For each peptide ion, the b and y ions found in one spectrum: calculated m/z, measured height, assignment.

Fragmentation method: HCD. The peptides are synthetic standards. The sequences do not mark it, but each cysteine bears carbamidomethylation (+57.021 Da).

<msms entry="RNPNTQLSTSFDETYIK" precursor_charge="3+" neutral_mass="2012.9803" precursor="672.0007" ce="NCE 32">
<m_z>147.113 260.197 271.151 292.151 356.180 412.722 423.260 456.238 482.247 524.308 583.295 653.350 711.353 768.377 824.437 911.469 915.446 1002.478 1103.526 1190.558 1303.642</m_z>
<rel_int>19 6 16 39 12 14 14 6 32 14 20 12 100 26 23 13 25 34 23 29 4</rel_int>
<assignment>"y1" "y2" "b2" "b5 2+" "b6 2+" "b7 2+" "y3" "b8 2+" "b4" "y4" "b5" "y5" "b6" "y6" "b7" "b8" "y7" "y8" "y9" "y10" "y11"</assignment>
</msms>

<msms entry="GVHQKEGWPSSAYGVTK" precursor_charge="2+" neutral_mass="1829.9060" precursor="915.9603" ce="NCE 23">
<m_z>248.160 294.156 404.250 422.215 550.310 679.352 792.384 837.915 842.908 909.468 922.453 1095.547 1152.568 1281.611 1409.706</m_z>
<rel_int>10 26 18 32 24 21 28 53 10 100 69 6 22 28 10</rel_int>
<assignment>"y2" "b3" "y4" "b4" "b5" "b6" "b15 2+" "y15 2+" "b16 2+" "y9" "b8" "y10" "y11" "y12" "y13"</assignment>
</msms>

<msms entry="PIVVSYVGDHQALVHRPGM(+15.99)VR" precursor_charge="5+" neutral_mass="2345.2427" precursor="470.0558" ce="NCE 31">
<m_z>175.119 211.144 310.213 409.281 434.732 472.926 484.266 496.313 511.269 530.276 534.280 540.808 563.298 576.327 598.309 617.653 640.356 646.664 659.376 679.686 708.886 794.910 844.444</m_z>
<rel_int>7 29 29 15 12 26 15 20 7 100 2 8 67 25 3 10 30 10 6 3 8 12 3</rel_int>
<assignment>"y1" "b2" "b3" "b4" "y7 2+" "y12 3+" "y8 2+" "b5" "y13 3+" "y14 3+" "b10 2+" "y9 2+" "y15 3+" "y10 2+" "b11 2+" "y16 3+" "y11 2+" "y17 3+" "b6" "y18 3+" "y12 2+" "y14 2+" "y15 2+"</assignment>
</msms>

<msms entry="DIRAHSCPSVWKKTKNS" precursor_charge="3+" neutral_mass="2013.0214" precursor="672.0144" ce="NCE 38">
<m_z>106.050 220.093 297.161 340.677 348.188 385.219 420.693 449.235 456.257 469.219 512.735 562.269 577.330 587.833 593.315 680.347 705.425 719.356 840.378 891.505 1123.531 1174.658</m_z>
<rel_int>83 22 70 35 23 23 100 31 14 19 35 15 50 13 78 48 34 13 56 37 14 16</rel_int>
<assignment>"y1" "y2" "b5 2+" "b6 2+" "y3" "b3" "b7 2+" "y4" "b4" "b8 2+" "b9 2+" "b10 2+" "y5" "y10 2+" "b5" "b6" "y6" "b12 2+" "b7" "y7" "b10" "y10"</assignment>
</msms>

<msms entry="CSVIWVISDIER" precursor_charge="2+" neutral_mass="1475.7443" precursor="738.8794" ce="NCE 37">
<m_z>175.119 248.070 304.162 347.138 417.246 460.222 532.273 619.305 646.302 732.389 831.457 1017.536 1130.620 1229.689 1316.721</m_z>
<rel_int>39 34 2 66 42 5 7 18 1 44 56 100 48 10 2</rel_int>
<assignment>"y1" "b2" "y2" "b3" "y3" "b4" "y4" "y5" "b5" "y6" "y7" "y8" "y9" "y10" "y11"</assignment>
</msms>